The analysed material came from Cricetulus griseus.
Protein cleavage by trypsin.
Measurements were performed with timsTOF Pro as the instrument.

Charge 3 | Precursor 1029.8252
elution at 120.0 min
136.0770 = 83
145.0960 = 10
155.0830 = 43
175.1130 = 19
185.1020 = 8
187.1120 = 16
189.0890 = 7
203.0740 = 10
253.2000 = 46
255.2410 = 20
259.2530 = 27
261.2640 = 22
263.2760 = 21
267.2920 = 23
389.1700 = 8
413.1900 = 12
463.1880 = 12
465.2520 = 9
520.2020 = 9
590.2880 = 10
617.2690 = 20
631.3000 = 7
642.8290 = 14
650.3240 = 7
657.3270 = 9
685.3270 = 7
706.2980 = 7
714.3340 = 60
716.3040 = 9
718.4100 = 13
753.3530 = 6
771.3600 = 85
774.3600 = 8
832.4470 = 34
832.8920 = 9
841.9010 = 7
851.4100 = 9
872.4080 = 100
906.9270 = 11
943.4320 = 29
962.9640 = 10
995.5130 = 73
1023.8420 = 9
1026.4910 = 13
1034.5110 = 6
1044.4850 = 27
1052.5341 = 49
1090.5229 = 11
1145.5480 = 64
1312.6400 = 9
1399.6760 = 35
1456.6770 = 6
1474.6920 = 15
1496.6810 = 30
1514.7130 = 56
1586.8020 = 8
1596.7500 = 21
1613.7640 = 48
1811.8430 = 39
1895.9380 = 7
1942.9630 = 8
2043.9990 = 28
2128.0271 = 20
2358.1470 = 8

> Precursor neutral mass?
It is 3086.454 Da, since (m/z − 1.00728) × 3 gives that value.

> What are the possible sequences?
[TMTpro]-ALNDGGYGPYSDVSEITTATGPPGQC[Carbamidomethyl]R, very high

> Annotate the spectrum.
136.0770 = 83 immonium Y
145.0960 = 10 unassigned
155.0830 = 43 internal GP
175.1130 = 19 unassigned
185.1020 = 8 unassigned
187.1120 = 16 unassigned
189.0890 = 7 unassigned
203.0740 = 10 unassigned
253.2000 = 46 unassigned
255.2410 = 20 unassigned
259.2530 = 27 unassigned
261.2640 = 22 unassigned
263.2760 = 21 unassigned
267.2920 = 23 unassigned
389.1700 = 8 internal SDVS
413.1900 = 12 unassigned
463.1880 = 12 unassigned
465.2520 = 9 unassigned
520.2020 = 9 unassigned
590.2880 = 10 unassigned
617.2690 = 20 unassigned
631.3000 = 7 unassigned
642.8290 = 14 unassigned
650.3240 = 7 unassigned
657.3270 = 9 unassigned
685.3270 = 7 y13-H2O(2+)
706.2980 = 7 unassigned
714.3340 = 60 y6
716.3040 = 9 unassigned
718.4100 = 13 b4
753.3530 = 6 unassigned
771.3600 = 85 y7
774.3600 = 8 unassigned
832.4470 = 34 b6
832.8920 = 9 unassigned
841.9010 = 7 unassigned
851.4100 = 9 unassigned
872.4080 = 100 y8
906.9270 = 11 unassigned
943.4320 = 29 y9
962.9640 = 10 unassigned
995.5130 = 73 b7
1023.8420 = 9 precursor-H2O(3+)
1026.4910 = 13 y10-H2O
1034.5110 = 6 b8-H2O
1044.4850 = 27 y10
1052.5341 = 49 b8
1090.5229 = 11 unassigned
1145.5480 = 64 y11
1312.6400 = 9 b10
1399.6760 = 35 b11
1456.6770 = 6 y14-H2O
1474.6920 = 15 y14
1496.6810 = 30 b12-H2O
1514.7130 = 56 b12
1586.8020 = 8 unassigned
1596.7500 = 21 b13-NH3
1613.7640 = 48 b13
1811.8430 = 39 b15-H2O
1895.9380 = 7 unassigned
1942.9630 = 8 b16
2043.9990 = 28 b17
2128.0271 = 20 b18-NH3
2358.1470 = 8 unassigned